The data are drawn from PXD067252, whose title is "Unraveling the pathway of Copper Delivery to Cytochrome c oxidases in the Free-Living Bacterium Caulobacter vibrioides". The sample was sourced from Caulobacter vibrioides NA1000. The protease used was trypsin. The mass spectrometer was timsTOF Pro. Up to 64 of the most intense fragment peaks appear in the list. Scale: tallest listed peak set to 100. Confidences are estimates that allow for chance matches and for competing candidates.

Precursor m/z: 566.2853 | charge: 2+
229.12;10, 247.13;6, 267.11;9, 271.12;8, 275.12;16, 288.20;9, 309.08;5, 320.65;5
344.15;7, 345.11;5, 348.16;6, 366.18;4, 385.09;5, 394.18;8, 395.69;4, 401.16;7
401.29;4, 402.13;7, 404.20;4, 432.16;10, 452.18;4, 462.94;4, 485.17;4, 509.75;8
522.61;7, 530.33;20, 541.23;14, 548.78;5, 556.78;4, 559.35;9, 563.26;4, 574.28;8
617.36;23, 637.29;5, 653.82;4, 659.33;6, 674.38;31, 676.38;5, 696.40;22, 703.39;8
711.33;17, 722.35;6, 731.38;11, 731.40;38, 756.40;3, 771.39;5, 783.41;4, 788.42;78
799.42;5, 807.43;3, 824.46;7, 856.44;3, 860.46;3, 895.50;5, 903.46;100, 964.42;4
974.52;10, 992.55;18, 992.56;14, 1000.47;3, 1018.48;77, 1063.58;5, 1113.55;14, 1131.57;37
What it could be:
1) LDDGGGSELIR	almost certain, 99%
Mods: none
Calculated monoisotopic mass: 1130.5568 Da
Precursor mass error: -0.6 ppm
Cleavages seen: 9 of 10
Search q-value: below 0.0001
Protein match: Regulatory protein VirG (CCNA_01240, A0A0H3C6V8)
Residues whose order the peaks leave open: I10-R11
Marked peaks:
b2+	229.12
y2+	288.20
b3+	344.15
int DDGG	345.11
y3+	401.29
y10++	509.75
y4+	530.33
y5+	617.36
y6+	674.38
y7+	731.40
y8-NH3+	771.39
y8+	788.42
y9+	903.46
y10-H2O+	1000.47
y10+	1018.48
prec+	1131.57